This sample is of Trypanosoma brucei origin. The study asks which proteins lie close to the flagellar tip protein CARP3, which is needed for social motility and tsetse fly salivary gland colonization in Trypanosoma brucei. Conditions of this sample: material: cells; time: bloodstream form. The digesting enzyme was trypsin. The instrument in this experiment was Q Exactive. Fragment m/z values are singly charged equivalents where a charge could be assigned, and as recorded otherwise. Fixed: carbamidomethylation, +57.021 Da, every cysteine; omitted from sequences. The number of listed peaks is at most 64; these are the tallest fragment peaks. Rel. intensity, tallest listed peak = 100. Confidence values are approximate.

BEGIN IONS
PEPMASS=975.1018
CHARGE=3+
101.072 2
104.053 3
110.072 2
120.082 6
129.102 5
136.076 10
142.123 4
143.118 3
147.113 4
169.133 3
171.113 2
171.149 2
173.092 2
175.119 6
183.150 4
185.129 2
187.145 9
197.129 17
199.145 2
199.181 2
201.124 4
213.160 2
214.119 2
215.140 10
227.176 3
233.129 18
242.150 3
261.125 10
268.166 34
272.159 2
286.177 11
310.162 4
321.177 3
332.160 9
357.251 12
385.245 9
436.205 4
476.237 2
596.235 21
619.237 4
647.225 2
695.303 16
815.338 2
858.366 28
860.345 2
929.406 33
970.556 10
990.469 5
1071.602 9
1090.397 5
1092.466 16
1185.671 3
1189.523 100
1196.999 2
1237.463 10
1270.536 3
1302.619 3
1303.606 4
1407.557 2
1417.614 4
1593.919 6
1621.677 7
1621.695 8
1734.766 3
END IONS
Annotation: 147.113 is y1, 321.177 is y3, 436.205 is y4, 596.235 is y5, 695.303 is y6, 858.366 is y7, 929.406 is y8, 1092.466 is y9, 1189.523 is y10, 1302.619 is y11, 215.140 is b2, 286.177 is b3, 385.245 is b4, 1621.695 is b15, 1734.766 is b16, 129.102 is y1-18, 197.129 is b2-18, 268.166 is b3-18, 187.145 is a2, 357.251 is a4, 143.118 is int. AV-28, 171.113 is int. AV, 173.092 is int. TA, 233.129 is int. PY-28, 261.125 is int. PY, 272.159 is int. TAV, 332.160 is int. PYA, 104.053 is imm(M), 110.072 is imm(H), 120.082 is imm(F), 136.076 is imm(Y)
Candidate peptides:
1. LTAVFDCSHSGSMLDLPYAYVCDSSK	0.99
Modifications: only the fixed ones; Theoretical neutral mass: 2922.2874 Da; Share of listed intensity explained: 77%; Cleavages seen: 13 of 25; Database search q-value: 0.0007; Protein: Inactive metacaspase-4 (MCA4, Q8T8E5); Neutral mass: 2922.284 Da